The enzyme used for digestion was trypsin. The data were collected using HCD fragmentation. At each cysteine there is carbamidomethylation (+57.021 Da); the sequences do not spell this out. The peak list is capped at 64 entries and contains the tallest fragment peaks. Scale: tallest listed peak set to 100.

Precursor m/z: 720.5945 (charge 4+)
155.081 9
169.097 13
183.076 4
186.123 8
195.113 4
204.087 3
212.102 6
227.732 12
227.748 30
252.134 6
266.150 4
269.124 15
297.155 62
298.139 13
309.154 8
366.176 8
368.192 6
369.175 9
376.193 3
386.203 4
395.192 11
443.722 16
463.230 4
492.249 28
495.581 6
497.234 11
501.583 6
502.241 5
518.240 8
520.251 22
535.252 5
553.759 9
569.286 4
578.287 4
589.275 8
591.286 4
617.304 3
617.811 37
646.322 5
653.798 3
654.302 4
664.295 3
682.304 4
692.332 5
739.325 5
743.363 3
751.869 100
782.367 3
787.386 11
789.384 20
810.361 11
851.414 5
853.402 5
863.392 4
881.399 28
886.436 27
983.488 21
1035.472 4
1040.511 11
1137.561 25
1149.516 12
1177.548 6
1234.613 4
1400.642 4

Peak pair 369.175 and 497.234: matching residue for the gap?
The gap amounts to 128.059; the matching residue is glutamine (Q) at residue mass 128.059.

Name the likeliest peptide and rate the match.
- (ac)-SAPAQPPAEGTEGAAPGGGPPGPPPNTTSNR (firm, 99%)

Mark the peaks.
mz,ion
751.869,y(16)++
297.155,internal PAQ
617.811,y(12)++
492.249,y(9)++
886.436,y(8)
1137.561,y(11)
983.488,y(9)
789.384,y(7)
443.722,y(8)++
269.124,internal PGGG
298.139,b(3)
169.097,internal AP
497.234,b(5)
1040.511,y(10)
395.192,y(7)++
787.386,y(17)++
155.081,internal PG
369.175,b(4)
309.154,internal PPN
366.176,internal PGGGP
212.102,internal PN
368.192,internal APAQ
252.134,internal GPP
851.414,y(19)++
646.322,y(13)++
692.332,y(6)
569.286,y(11)++
195.113,internal PP
266.150,internal PPA
1234.613,y(12)
183.076,b(2)-H2O
463.230,internal PGGGPP
578.287,y(5)
743.363,y(16)-NH3++
376.193,y(3)

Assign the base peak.
At m/z 751.869: y(16)++, corresponding to the last 16 residues (PGGGPPGPPPNTTSNR), charge 2+.